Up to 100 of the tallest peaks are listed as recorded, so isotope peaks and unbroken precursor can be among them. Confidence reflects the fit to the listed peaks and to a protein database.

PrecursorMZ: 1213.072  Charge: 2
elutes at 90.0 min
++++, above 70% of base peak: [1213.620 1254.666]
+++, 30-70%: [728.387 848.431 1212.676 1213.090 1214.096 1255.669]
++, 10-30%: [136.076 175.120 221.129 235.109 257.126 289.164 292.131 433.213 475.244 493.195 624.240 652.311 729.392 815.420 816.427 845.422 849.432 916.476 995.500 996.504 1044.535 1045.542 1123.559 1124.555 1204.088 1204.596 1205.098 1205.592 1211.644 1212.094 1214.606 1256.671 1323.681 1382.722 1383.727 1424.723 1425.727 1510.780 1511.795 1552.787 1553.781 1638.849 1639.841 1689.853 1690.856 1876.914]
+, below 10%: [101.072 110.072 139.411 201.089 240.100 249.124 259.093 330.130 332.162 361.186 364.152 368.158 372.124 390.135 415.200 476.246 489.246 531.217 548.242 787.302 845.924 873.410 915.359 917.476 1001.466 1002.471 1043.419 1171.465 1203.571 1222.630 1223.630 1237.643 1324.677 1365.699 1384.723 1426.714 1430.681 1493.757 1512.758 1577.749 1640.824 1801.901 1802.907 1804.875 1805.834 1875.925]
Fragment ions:
- y1 +R, 175.120
- y2 +N, 289.164
- y3 +W, 475.244
- y6 +PGV, 728.387
- y7 +S, 815.420
- y8 +T, 916.476
- y9 +Q, 1044.535
- y11 +PI, 1254.666
- y12 +Q, 1382.722
- y13 +Q, 1510.780
- y14 +Q, 1638.849
- y15 +Y, 1801.901
- b2 +YA, 235.109
- b3 +E, 364.152
- b4 +E, 493.195
- b5 +M, 624.240
- b6 +Y, 787.302
- b7 +Q, 915.359
- b8 +Q, 1043.419
- b9 +Q, 1171.465
- y11-NH3, 1237.643
- y12-NH3, 1365.699
- y13-NH3, 1493.757
- AE internal, 201.089
- QQ internal, 257.126
- EE internal, 259.093
- YQ internal, 292.131
- AEE internal, 330.130
- EEM-H2O internal, 372.124
- EEM internal, 390.135
- imm(Q), 101.072
- imm(Y), 136.076
- y3 iso1, 476.246
- y6 iso1, 729.392
- y7 iso1, 816.427
- y8 iso1, 917.476
- y9 iso1, 1045.542
- y11 iso1, 1255.669
- y11 iso2, 1256.671
- y12 iso1, 1383.727
- y12 iso2, 1384.723
- y13 iso1, 1511.795
- y14 iso1, 1639.841
- y15 iso1, 1802.907
Sequence: YAEEMYQQQPIQTSPGVWNR
Est. probability: 0.99
Modified residues: none
Elemental formula: C107H157N29O34S
Intensity explained: 47%
Bonds covered: 15 of 19
Source protein: Multifunctional fusion protein (PUT2, Q5AK46)
Location: 202-221
Order taken from the database: Y1-A2, P10-I11, P15-V17
Probably mixed in: TFTTVADHQTTVQFPVYQGER [z=2] - b2 249.124, y3 361.186, y4 489.246, y5 652.311, y7 848.431, b8 873.410, y8 995.500, y9 1123.559, b11 1203.571, y10 1222.630, y11 1323.681, y12 1424.723, y13 1552.787, y14 1689.853, y15 1804.875

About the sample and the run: The sample under study is from Candida albicans. The sample: material: isolated mitochondria; extract: FASP trypsin digest. Peptides were produced with trypsin as the protease. For these measurements the instrument was LTQ Orbitrap Elite and fragmentation was done by HCD.